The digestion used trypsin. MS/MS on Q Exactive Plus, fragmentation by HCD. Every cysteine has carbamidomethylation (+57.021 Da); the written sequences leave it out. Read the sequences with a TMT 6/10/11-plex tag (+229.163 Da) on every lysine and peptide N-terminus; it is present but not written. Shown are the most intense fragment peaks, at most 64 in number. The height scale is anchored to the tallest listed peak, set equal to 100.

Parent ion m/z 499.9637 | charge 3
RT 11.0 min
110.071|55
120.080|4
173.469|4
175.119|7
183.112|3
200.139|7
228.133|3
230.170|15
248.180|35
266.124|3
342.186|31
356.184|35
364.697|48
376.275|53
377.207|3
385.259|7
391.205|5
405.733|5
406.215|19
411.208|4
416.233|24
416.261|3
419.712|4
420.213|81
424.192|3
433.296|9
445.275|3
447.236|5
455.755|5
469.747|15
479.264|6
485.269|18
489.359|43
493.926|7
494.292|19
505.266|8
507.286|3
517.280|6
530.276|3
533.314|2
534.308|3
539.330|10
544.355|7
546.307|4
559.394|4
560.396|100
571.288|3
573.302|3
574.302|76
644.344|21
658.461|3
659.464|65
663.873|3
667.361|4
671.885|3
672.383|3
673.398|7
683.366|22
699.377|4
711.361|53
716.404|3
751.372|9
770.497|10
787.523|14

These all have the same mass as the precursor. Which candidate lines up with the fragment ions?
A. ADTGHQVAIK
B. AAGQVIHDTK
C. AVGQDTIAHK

A
Number of matched b and y ions: 13 for A, 1 for B and 1 for C.

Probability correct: 99%
Peak assignments: y1 +K 376.28, y2 +I 489.36, y3 +A 560.40, y4 +V 659.46, y5 +Q 787.52, b2 +AD 416.23, b3 +T 517.28, b4 +G 574.30, b5 +H 711.36, b5²⁺ 356.18, b6²⁺ +Q 420.21, b7²⁺ +V 469.75, b8²⁺ +A 505.27, y5-NH3 770.50, y8-NH3²⁺ 533.31, b6-H2O²⁺ 411.21, a4 546.31, a5 683.37, p-NH3³⁺ 494.29, int. QV-CO 200.14, int. QV 228.13, int. HQ 266.12, int. TGHQ 424.19, imm(H) 110.07, intact tag 230.17